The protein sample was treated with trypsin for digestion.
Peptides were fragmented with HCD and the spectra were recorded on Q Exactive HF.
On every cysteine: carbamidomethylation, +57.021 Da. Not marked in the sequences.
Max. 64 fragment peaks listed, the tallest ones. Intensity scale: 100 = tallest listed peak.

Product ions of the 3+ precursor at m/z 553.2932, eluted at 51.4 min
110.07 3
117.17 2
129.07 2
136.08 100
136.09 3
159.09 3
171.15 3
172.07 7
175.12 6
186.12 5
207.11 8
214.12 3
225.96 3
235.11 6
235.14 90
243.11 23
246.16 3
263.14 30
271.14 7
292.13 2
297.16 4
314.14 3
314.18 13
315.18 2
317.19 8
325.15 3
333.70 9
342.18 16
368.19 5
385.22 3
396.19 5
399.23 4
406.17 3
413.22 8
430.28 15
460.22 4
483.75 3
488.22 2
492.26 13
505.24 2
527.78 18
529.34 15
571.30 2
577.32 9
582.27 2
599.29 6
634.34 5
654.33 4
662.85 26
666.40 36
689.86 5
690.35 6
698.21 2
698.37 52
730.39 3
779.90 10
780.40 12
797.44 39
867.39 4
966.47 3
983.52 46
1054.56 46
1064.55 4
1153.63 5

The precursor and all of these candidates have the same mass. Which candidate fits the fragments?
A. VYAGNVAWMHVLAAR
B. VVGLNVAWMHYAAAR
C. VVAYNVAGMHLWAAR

A fits best. In terms of matched b and y ions, the counts are 21 for A, 4 for B and 4 for C.

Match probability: 99%
Annotation: Y immonium at 136.08 | a2 at 235.14 | y13^2+ at 698.37 | y8 at 983.52 | y9 at 1054.56 | y7 at 797.44 | y6 at 666.40 | b2 at 263.14 | y12^2+ at 662.85 | int. AGN at 243.11 | y9^2+ at 527.78 | int. AGNV at 342.18 | y4 at 430.28 | y5 at 529.34 | y8^2+ at 492.26 | y14^2+ iso1 at 780.40 | y14^2+ at 779.90 | y6^2+ at 333.70 | y10^2+ at 577.32 | y3 at 317.19 | int. YA-28 at 207.11 | int. GNV at 271.14 | int. GN at 172.07 | y13-17^2+ iso1 at 690.35 | int. YA at 235.11 | y1 at 175.12 | y11^2+ at 634.34 | y13-17^2+ at 689.86 | y10 at 1153.63 | int. NV-28 at 186.12 | y7^2+ at 399.23 | y12-17^2+ at 654.33 | H immonium at 110.07 | int. YAGN at 406.17 | y8-17^2+ at 483.75 | int. NV at 214.12 | W immonium at 159.09 | y2 at 246.16 | b5 at 505.24 | int. AG at 129.07 | b5-17 at 488.22 | int. YAG at 292.13